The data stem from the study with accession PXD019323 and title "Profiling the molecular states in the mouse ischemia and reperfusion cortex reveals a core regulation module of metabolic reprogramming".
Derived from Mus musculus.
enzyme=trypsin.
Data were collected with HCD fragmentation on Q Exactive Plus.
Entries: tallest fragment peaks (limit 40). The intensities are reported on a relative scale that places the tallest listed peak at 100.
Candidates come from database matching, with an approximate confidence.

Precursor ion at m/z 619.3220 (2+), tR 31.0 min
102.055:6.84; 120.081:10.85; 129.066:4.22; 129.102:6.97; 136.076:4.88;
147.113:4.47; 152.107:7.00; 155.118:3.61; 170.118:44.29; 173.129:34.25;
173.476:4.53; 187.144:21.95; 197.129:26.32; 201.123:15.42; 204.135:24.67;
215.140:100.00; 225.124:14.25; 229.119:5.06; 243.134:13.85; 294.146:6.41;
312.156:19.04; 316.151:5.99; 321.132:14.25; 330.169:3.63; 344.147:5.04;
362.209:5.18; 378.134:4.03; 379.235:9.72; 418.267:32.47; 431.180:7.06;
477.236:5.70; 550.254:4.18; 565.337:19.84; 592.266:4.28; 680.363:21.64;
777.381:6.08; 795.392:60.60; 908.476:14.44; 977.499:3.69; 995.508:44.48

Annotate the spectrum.
102.055 = a1+; 120.081 = imm(F); 129.102 = y1-H2O+; 147.113 = y1+; 173.129 = int LS-CO; 201.123 = int LS; 204.135 = y2+; 215.140 = a2+; 225.124 = b2-H2O+; 229.119 = int LD; 243.134 = b2+; 312.156 = b3-H2O+; 316.151 = int SLD; 330.169 = b3+; 344.147 = int LDD; 362.209 = int FK[hydroxyisobutyryl]; 378.134 = int DDF; 418.267 = y3+; 431.180 = int SLDD; 477.236 = int DFK[hydroxyisobutyryl]; 565.337 = y4+; 592.266 = int DDFK[hydroxyisobutyryl]; 680.363 = y5+; 777.381 = y6-H2O+; 795.392 = y6+; 908.476 = y7+; 977.499 = y8-H2O+; 995.508 = y8+

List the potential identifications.
ELSLDDFK[hydroxyisobutyryl]GK, probability 0.90

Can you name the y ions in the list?
y1, y2, y3, y4, y5, y6, y7 and y8.

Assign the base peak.
m/z 215.140 is labelled a2+, which refers to the first 2 residues (EL), charge 1+, minus CO.

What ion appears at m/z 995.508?
m/z 995.508 is due to y8+, that is, the last 8 residues (SLDDFKGK), charge 1+.